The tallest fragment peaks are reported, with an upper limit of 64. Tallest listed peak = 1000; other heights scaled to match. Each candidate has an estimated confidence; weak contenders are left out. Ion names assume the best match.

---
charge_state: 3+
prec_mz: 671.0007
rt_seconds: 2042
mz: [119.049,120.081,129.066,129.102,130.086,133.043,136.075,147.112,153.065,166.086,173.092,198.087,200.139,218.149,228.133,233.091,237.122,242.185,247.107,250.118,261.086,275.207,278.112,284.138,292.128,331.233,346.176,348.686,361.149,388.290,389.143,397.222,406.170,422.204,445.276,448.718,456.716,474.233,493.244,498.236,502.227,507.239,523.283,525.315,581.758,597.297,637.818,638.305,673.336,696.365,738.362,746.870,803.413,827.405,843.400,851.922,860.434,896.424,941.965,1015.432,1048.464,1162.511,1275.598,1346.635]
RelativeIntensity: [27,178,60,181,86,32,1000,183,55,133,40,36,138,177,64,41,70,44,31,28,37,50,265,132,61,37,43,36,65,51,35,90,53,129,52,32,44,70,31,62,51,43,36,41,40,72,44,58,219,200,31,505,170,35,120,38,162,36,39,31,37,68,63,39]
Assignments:
* 147.112 = y1
* 218.149 = y2
* 331.233 = y3
* 445.276 = y4
* 523.283 = y9(2+)
* 637.818 = y11(2+)
* 673.336 = y12(2+)
* 746.870 = y13(2+)
* 803.413 = y14(2+)
* 860.434 = y15(2+)
* 941.965 = y16(2+)
* 129.066 = b2
* 292.128 = b3
* 406.170 = b4
* 129.102 = y1-H2O
* 130.086 = y1-NH3
* 200.139 = y2-H2O
* 738.362 = y13-NH3(2+)
* 851.922 = y15-NH3(2+)
* 389.143 = b4-NH3
* 502.227 = b5-NH3
* 228.133 = int NI
* 250.118 = int YN-CO
* 278.112 = int YN
* 120.081 = immonium F
* 136.075 = immonium Y
Sequence: GAYNIFANDRESVENLAK (prob. 0.99)
Error: -0.2 ppm
Matched intensity: 63%
Backbone bonds with an ion: 11 of 17
Protein match: Nidogen-1 (NID1, P14543)
Location: 234-251
Precursor neutral mass: 2009.980 Da
Residues the ladder does not order: G1-A2, N8-D9, R10-E14

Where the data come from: The sample analysed here came from Homo sapiens. The study characterises the normal human urinary proteome and endogenous peptidome as a reference for biomarker discovery. Urine from six healthy individuals was separated by ultrafiltration into a protein fraction and an endogenous peptide fraction, which were each fractionated and analysed by LC-MS/MS in duplicate injections. Recorded for this sample: material: urine; clinical group: healthy; extract: protein fraction (ultrafiltration retentate, digested); fraction: fraction 6; method: LC-MS/MS, Q Exactive. Fragmentation by HCD.